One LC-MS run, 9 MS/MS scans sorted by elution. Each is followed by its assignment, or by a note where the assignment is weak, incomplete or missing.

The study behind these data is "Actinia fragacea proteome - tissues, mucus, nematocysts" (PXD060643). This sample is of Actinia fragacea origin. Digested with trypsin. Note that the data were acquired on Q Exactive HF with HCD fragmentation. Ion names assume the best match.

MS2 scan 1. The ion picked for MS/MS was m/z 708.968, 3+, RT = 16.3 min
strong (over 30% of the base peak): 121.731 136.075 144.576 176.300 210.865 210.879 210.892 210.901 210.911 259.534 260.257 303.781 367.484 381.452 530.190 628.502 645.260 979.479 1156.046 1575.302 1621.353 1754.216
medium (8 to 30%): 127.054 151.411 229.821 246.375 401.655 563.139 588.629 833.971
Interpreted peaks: -
Proposed sequence: unassigned
Precursor neutral mass: 2123.882 Da

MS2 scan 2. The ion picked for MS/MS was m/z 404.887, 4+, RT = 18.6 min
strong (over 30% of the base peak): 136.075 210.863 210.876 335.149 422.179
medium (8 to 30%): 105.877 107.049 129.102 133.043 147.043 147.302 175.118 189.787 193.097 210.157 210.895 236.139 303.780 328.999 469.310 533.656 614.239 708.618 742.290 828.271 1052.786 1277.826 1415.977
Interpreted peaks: -
Proposed sequence: not identified
Precursor neutral mass: 1615.519 Da

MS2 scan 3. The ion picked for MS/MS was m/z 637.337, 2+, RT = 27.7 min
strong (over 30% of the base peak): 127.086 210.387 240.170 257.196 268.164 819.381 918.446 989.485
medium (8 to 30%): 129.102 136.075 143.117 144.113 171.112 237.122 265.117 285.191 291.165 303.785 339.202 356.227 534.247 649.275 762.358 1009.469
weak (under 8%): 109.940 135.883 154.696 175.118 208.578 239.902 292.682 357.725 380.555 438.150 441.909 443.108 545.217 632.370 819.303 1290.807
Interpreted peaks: -
Proposed sequence: no confident match
Precursor neutral mass: 1272.659 Da

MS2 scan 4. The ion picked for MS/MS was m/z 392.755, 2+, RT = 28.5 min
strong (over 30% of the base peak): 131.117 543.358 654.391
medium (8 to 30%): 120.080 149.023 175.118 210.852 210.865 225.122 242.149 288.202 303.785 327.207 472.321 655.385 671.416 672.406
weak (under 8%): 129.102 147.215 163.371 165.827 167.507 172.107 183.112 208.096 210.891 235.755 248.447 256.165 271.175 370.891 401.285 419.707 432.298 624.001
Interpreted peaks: 175.12 y1+ | 225.12 b2-NH3+ | 242.15 b2+ | 256.17 int. AAL | 271.18 y2-NH3+ | 288.20 y2+ | 401.29 y3+ | 472.32 y4+ | 543.36 y5+ | 654.39 y6-NH3+ | 671.42 y6+
Proposed sequence: LQAALLR
Confidence: firm, 99%
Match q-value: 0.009 | Protein match: Calcyphosin-like protein (LOC116299150, A0A6P8ICR7) | Precursor neutral mass: 783.495 Da | Order not fixed by the main ion series: none

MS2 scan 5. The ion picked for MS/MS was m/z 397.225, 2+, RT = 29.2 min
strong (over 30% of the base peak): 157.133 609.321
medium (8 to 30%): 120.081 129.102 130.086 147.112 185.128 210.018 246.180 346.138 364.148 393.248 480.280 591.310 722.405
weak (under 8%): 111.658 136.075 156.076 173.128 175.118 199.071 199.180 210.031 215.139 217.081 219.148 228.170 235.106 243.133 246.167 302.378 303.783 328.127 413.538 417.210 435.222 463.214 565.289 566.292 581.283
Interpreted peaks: 120.08 immonium F | 129.10 y1-H2O+ | 130.09 y1-NH3+ | 147.11 y1+ | 157.13 a2+ | 185.13 b2+ | 199.07 int. ES-H2O | 215.14 int. LE-CO | 217.08 int. ES | 228.17 y2-H2O+ | 235.11 int. SF | 243.13 int. LE | 246.18 y2+ | 346.14 int. ESF-H2O | 364.15 int. ESF | 393.25 y3+ | 463.21 int. ESFV | 480.28 y4+ | 591.31 y5-H2O+ | 609.32 y5+ | 722.41 y6+
Proposed sequence: ALESFVK
Confidence: good, 95%
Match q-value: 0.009 | Protein match: Uncharacterized protein LOC116300735 (LOC116300735, A0A6P8IFK0) | Precursor neutral mass: 792.435 Da | Order not fixed by the main ion series: none

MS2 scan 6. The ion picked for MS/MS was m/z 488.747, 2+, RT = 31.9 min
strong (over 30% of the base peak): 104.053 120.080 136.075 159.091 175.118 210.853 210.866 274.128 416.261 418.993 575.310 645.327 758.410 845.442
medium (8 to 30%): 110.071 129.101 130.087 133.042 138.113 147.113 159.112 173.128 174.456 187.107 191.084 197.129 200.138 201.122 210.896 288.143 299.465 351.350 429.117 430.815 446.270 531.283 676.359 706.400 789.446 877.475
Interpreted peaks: -
Proposed sequence: unassigned
Precursor neutral mass: 975.479 Da

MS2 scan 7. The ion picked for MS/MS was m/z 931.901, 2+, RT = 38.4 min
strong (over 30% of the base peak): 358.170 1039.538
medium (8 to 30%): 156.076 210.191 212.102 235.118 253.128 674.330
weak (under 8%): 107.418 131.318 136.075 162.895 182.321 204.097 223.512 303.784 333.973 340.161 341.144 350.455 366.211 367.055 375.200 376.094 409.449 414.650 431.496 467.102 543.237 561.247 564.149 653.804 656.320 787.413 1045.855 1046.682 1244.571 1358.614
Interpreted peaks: -
Proposed sequence: no peptide assigned
Precursor neutral mass: 1861.787 Da

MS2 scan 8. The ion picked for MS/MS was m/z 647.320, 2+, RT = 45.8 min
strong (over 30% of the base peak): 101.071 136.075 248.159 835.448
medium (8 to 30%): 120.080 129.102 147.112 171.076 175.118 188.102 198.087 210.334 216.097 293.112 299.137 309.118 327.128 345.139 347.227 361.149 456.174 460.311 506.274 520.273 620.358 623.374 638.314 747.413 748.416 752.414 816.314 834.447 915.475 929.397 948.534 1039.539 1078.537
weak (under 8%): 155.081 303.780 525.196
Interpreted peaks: 101.07 a1+ | 129.10 y1-H2O+ | 136.08 immonium Y | 147.11 y1+ | 188.10 a2+ | 198.09 b2-H2O+ | 216.10 b2+ | 248.16 y2+ | 293.11 int. YE | 347.23 y3+ | 361.15 b3-H2O+ | 456.17 int. YYE | 460.31 y4+ | 525.20 b4-NH3+ | 623.37 y5+ | 638.31 parent-H2O++ | 752.41 y6+ | 816.31 b6-H2O+ | 915.48 y7+ | 929.40 b7-H2O+ | 1078.54 y8+
Proposed sequence: QSYYEYLVTK
Confidence: firm, 99%
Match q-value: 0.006 | Precursor neutral mass: 1292.625 Da | Order not fixed by the main ion series: Q1-S2

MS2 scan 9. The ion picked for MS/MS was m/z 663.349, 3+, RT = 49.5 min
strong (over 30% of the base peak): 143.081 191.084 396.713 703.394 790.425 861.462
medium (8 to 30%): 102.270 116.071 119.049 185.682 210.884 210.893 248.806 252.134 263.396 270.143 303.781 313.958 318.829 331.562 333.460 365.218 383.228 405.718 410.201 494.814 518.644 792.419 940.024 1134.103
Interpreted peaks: -
Proposed sequence: not identified
Precursor neutral mass: 1987.025 Da